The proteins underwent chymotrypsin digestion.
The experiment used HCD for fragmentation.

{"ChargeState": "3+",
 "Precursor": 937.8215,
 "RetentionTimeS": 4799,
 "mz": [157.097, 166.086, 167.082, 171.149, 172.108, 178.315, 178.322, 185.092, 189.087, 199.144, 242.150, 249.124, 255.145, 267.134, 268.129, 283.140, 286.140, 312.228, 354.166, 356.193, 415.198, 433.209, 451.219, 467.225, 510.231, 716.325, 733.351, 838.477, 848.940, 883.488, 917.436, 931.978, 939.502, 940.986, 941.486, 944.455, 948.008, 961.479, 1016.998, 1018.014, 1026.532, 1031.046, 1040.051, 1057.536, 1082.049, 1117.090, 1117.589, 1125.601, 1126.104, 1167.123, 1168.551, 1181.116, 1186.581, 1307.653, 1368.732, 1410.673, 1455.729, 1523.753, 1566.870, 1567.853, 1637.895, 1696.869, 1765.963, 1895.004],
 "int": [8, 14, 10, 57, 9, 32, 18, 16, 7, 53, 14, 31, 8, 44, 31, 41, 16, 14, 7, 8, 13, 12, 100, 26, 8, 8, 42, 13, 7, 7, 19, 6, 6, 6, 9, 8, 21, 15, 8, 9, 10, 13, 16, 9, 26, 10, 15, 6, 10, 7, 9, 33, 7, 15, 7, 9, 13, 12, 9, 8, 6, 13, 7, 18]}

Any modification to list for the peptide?
None to report.

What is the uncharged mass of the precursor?
2810.443 Da, where the mass equals 3 times (m/z − 1.00728).

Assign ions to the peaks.
166.086 y1+ +F, 267.134 y2+ +T, 354.166 y3+ +S, 451.219 y4+ +P, 733.351 y7+ +PGQ, 917.436 y9+ +PS, 1186.581 y22++, 199.144 b2+ +VV, 312.228 b3+ +L, 838.477 b8+, 1566.870 b14+, 1765.963 b16+ +AQ, 883.488 b16++, 1895.004 b17+ +E, 948.008 b17++, 1040.051 b19++ +PS, 1117.090 b21++ +PG, 1181.116 b22++ +Q, 249.124 y2-H2O+, 433.209 y4-H2O+, 716.325 y7-NH3+, 939.502 b17-NH3++, 1031.046 b19-H2O++, 171.149 a2+, 157.097 int(PS-CO), 167.082 int(PS-H2O), 185.092 int(PS), 189.087 int(ST), 242.150 int(LQ), 268.129 int(PST-H2O), 283.140 int(PGQ), 286.140 int(PST), 467.225 int(PSPGQ), 1117.589 b21++ M+1

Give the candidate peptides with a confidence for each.
VVLQGNNIILEHHVAQEPSPGQPSTF
Conf.: 99%
Not ruled out: none